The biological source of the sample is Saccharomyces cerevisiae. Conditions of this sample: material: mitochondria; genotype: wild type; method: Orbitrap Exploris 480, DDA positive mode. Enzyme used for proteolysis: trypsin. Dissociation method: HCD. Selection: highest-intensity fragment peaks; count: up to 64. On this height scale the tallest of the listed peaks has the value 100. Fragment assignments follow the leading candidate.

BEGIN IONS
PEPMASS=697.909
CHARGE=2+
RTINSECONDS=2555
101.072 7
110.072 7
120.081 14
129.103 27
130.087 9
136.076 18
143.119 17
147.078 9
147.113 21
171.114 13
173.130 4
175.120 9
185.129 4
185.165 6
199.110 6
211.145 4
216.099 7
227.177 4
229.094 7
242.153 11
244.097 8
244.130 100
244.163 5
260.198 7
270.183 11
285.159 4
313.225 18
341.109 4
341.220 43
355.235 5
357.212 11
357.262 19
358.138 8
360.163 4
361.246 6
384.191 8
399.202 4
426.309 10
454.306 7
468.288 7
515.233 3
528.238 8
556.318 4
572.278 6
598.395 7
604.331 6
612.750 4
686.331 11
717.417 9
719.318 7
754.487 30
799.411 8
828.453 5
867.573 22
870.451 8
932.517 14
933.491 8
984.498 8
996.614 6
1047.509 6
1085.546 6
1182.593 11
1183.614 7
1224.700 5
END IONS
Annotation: [(341.220, "int. VIQ"), (754.487, "y7"), (129.103, "y1-H2O"), (867.573, "y8"), (147.113, "y1"), (143.119, "a2"), (171.114, "b2"), (270.183, "int. IGV"), (130.087, "y1-NH3"), (358.138, "int. NNE"), (468.288, "y4-NH3"), (598.395, "y5"), (101.072, "imm Q"), (260.198, "y2"), (996.614, "y9"), (1224.700, "y11"), (399.202, "b4"), (285.159, "b3")]
Interpretation: AVNNEIGVIQPIK (99%)
Mods: none
Molecular formula: C62H107N17O19
Bonds covered: 8 of 12
Source protein: Cysteine desulfurase, mitochondrial (NFS1, P25374)
Precursor neutral mass: 1393.803 Da
Cleavage: one end was not made by the enzyme
Order not shown by the fragments: A1-V2, G7-V8, I9-P11